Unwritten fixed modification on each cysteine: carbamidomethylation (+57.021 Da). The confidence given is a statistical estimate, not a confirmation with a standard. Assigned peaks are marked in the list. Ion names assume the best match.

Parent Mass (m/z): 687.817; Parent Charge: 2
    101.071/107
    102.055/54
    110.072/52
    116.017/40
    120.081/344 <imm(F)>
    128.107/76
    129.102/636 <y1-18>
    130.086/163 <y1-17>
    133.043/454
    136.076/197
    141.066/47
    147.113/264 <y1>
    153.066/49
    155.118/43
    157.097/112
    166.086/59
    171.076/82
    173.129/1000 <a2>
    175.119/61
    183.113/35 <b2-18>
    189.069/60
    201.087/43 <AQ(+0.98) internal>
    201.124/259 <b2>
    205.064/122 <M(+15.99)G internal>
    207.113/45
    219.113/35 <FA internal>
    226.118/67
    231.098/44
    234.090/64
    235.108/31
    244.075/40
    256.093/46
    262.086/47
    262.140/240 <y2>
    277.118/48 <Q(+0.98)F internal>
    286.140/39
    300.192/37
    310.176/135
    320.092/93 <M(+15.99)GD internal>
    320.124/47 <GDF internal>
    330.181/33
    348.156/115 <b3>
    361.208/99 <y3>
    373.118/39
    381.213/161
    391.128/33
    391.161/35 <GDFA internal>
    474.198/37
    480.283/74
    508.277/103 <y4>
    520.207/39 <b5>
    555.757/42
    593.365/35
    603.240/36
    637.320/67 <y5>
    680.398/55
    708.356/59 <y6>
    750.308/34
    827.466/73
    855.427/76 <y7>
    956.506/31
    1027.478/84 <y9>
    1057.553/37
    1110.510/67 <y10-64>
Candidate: TVM(+15.99)GDFAQ(+0.98)FVDK
ID confidence: 0.99
Modified residues: oxidation on M3 and deamidation on Q8 | Elemental formula: C61H91N13O21S | Theoretical neutral mass: 1373.6173 Da | Intensity explained: 59% | Protein: Albumin (Alb, P02770) | Organism: Rattus norvegicus | Observed mass: 1373.619 Da | Residues the ladder does not order: T1-V2, G4-D5

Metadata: The sample is from Rattus norvegicus. Sample conditions: method: nanoLC-MS/MS, data-dependent acquisition, label-free. Digestion of the proteins employed trypsin.